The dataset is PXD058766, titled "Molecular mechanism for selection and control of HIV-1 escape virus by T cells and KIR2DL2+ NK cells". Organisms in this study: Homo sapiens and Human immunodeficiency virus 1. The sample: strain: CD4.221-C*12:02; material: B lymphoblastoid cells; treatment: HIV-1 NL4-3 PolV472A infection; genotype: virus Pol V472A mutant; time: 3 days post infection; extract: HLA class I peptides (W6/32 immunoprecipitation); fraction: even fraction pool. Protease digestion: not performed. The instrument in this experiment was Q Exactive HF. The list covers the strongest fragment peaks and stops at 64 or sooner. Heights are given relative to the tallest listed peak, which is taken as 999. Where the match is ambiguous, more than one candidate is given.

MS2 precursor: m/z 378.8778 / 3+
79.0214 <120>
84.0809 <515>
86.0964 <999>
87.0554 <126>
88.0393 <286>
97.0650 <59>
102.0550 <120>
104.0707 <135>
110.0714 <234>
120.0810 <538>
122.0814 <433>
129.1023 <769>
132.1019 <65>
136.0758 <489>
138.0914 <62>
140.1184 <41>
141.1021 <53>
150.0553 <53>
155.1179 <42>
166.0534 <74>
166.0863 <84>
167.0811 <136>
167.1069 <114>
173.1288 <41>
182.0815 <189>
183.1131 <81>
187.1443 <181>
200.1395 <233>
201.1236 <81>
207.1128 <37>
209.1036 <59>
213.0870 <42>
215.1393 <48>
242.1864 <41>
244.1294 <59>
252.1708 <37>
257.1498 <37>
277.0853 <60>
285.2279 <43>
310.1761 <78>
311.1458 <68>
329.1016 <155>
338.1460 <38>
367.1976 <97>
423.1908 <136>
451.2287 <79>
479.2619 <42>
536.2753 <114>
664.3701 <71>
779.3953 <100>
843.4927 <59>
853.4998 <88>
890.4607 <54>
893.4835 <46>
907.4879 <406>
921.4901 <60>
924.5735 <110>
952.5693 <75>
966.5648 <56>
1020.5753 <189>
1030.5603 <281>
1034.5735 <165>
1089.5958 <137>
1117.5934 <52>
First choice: NIKDKLKEM[Oxidation]
Conf.: 0.99
Formula: C48H87N13O16S; Calculated mass: 1133.6114 Da; Precursor mass error: +0.1 ppm; Intensity explained: 37%; Neutral mass: 1133.612 Da; Order taken from the database: K7-E8
Explained peaks:
79.0214 <120> = ?
84.0809 <515> = imm K-NH3
86.0964 <999> = imm L/I
87.0554 <126> = a1+
88.0393 <286> = imm D
97.0650 <59> = ?
102.0550 <120> = imm E
104.0707 <135> = ?
110.0714 <234> = ?
120.0810 <538> = ?
122.0814 <433> = ?
129.1023 <769> = ?
132.1019 <65> = ?
136.0758 <489> = ?
138.0914 <62> = ?
140.1184 <41> = ?
141.1021 <53> = ?
150.0553 <53> = ?
155.1179 <42> = ?
166.0534 <74> = y1+
166.0863 <84> = ?
167.0811 <136> = ?
167.1069 <114> = ?
173.1288 <41> = ?
182.0815 <189> = ?
183.1131 <81> = ?
187.1443 <181> = ?
200.1395 <233> = a2+
201.1236 <81> = ?
207.1128 <37> = ?
209.1036 <59> = ?
213.0870 <42> = ?
215.1393 <48> = ?
242.1864 <41> = ?
244.1294 <59> = ?
252.1708 <37> = ?
257.1498 <37> = ?
277.0853 <60> = y2-H2O+
285.2279 <43> = ?
310.1761 <78> = ?
311.1458 <68> = ?
329.1016 <155> = ?
338.1460 <38> = ?
367.1976 <97> = ?
423.1908 <136> = y3+
451.2287 <79> = ?
479.2619 <42> = ?
536.2753 <114> = y4+
664.3701 <71> = y5+
779.3953 <100> = y6+
843.4927 <59> = y7-CH4SO+
853.4998 <88> = ?
890.4607 <54> = y7-NH3+
893.4835 <46> = ?
907.4879 <406> = y7+
921.4901 <60> = ?
924.5735 <110> = ?
952.5693 <75> = ?
966.5648 <56> = ?
1020.5753 <189> = y8+
1030.5603 <281> = ?
1034.5735 <165> = ?
1089.5958 <137> = ?
1117.5934 <52> = ?